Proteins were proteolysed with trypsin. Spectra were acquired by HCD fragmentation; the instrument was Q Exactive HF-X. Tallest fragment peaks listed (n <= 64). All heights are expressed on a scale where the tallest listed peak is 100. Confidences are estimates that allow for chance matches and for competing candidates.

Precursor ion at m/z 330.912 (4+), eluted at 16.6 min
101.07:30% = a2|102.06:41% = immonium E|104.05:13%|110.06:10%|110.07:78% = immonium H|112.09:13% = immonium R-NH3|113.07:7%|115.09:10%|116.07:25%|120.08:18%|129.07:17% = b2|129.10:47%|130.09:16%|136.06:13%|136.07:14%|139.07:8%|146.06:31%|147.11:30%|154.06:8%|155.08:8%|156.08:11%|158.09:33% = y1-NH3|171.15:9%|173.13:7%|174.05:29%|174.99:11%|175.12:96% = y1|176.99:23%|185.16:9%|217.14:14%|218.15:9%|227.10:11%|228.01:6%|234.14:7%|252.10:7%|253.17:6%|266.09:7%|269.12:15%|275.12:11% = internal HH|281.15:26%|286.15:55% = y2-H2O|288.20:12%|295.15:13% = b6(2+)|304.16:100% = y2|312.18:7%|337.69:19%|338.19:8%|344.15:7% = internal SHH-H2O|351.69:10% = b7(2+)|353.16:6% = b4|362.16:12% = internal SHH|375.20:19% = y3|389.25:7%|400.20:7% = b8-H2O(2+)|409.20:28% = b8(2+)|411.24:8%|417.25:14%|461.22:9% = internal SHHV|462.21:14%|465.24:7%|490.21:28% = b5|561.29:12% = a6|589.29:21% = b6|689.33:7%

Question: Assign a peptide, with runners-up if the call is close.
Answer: GASHHVLDEAER
Conf.: 99%

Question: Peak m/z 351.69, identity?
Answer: It is b7(2+) at m/z 351.69: the first 7 residues (GASHHVL), charge 2+.

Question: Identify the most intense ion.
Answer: The ion at m/z 304.16 is y2, corresponding to the last 2 residues (ER), charge 1+.

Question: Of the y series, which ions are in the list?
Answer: y1, y2 and y3.

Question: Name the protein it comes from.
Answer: T-complex protein 1 subunit beta (CCT2, Q940P8), residues 372 to 383.